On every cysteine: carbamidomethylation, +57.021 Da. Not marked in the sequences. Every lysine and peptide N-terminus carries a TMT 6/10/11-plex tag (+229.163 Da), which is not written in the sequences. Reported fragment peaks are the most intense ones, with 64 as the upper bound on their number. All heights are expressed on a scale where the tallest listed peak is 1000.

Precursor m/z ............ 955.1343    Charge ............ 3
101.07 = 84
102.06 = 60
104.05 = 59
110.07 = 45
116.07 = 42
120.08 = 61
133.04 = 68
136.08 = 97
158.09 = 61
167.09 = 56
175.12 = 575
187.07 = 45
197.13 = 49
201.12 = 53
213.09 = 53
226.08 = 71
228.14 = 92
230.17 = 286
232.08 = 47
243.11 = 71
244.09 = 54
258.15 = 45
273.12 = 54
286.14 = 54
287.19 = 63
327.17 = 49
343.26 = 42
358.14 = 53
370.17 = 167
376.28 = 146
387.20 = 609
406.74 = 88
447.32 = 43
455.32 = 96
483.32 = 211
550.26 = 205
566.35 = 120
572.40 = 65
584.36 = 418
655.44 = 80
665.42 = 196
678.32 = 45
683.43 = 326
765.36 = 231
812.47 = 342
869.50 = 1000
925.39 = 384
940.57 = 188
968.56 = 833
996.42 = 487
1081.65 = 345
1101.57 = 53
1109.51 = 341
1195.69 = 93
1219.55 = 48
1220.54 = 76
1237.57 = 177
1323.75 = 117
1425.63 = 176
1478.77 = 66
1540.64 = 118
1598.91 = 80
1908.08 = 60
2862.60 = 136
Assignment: GPVTVEGVLNQDGMQLACSQYPDR (very strong)
Chemical formula: C118[13C]4H196N33[15N]O41S2
Calculated monoisotopic mass: 2862.3843 Da
Bond coverage: 20 of 23
Source protein: Sulfur oxidation c-type cytochrome SoxX (soxX, Q0K5U8)
Observed mass: 2862.381 Da
Order not fixed by the main ion series: P2-V3, G13-M14, P22-D23
Peak labels: {"imm. Q": 101.07, "imm. E": 102.06, "imm. M": 104.05, "imm. C(cam)": 133.04, "imm. Y": 136.08, "y1-NH3": 158.09, "y1": 175.12, "EG internal": 187.07, "PV internal": 197.13, "VT internal": 201.12, "PD internal": 213.09, "LN internal": 228.14, "cleaved tag": 230.17, "AC internal": 232.08, "NQ internal": 243.11, "QD internal": 244.09, "y2-NH3": 273.12, "VEG internal": 286.14, "b1": 287.19, "NQD internal": 358.14, "y3-NH3": 370.17, "y3": 387.20, "a3": 455.32, "b3": 483.32, "y4": 550.26, "b4-H2O": 566.35, "b4": 584.36, "a5": 655.44, "b5-H2O": 665.42, "y5": 678.32, "b5": 683.43, "y6": 765.36, "b6": 812.47, "b7": 869.50, "y7": 925.39, "a8": 940.57, "b8": 968.56, "y8": 996.42, "b9": 1081.65, "y9": 1109.51, "b10": 1195.69, "y10-H2O": 1219.55, "y10-NH3": 1220.54, "y10": 1237.57, "b11": 1323.75, "y12": 1425.63, "b13-NH3": 1478.77}

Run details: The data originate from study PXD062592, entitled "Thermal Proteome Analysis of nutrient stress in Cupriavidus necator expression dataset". The analysed material came from Cupriavidus necator H16. Sample conditions: strain: H16; material: cells. The protein sample was treated with trypsin for digestion. The mass spectrometer was Q Exactive. Fragment m/z values are singly charged equivalents where a charge could be assigned, and as recorded otherwise.